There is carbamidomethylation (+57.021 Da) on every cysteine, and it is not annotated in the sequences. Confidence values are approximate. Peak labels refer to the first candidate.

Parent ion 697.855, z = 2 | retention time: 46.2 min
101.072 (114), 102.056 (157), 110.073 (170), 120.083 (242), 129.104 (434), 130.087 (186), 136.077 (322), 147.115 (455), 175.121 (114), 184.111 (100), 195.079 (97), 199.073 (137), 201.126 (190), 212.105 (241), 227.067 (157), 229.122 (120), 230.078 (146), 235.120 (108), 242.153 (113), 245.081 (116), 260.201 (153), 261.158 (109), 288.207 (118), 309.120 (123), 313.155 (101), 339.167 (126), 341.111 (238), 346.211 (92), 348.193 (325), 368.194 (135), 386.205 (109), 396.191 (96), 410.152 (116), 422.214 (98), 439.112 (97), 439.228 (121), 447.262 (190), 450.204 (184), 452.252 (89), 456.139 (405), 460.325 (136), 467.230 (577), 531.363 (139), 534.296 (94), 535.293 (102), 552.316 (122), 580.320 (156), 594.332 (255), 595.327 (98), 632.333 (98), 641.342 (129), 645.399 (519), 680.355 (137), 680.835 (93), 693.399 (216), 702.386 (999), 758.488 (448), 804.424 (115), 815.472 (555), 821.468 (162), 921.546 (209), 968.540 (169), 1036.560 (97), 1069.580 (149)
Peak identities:
- 147.115: y1
- 260.201: y2
- 460.325: y4
- 531.363: y5
- 645.399: y6
- 758.488: y7
- 921.546: y8
- 1036.560: y9
- 245.081: b2
- 129.104: y1-H2O
- 130.087: y1-NH3
- 227.067: b2-H2O
- 341.111: b3-H2O
- 456.139: b4-H2O
- 102.056: a1
- 386.205: int. INAS
- 136.077: imm(Y)
Leading candidate: EDNDYINASLIK (99%)
Modified residues: none | Formula: C60H95N15O23 | Calculated monoisotopic mass: 1393.6725 Da | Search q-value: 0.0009 | Protein: Tyrosine-protein phosphatase non-receptor type 1 (PTPN1, P18031) | Position in protein: 62-73 | Protein's organism: Homo sapiens | Cleavage: one end was not made by the enzyme | Order taken from the database: E1-D2, S9-L10

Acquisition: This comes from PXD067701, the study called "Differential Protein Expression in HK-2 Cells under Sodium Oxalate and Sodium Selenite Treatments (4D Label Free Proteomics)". Taxonomy: Homo sapiens. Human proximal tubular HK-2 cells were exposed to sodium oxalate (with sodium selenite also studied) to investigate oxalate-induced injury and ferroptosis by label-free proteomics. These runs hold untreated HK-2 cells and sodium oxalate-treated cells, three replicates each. Sample conditions: strain: HK-2; material: cells. Protease for the digest: trypsin. Instrument used: Q Exactive. Fragmentation used: HCD.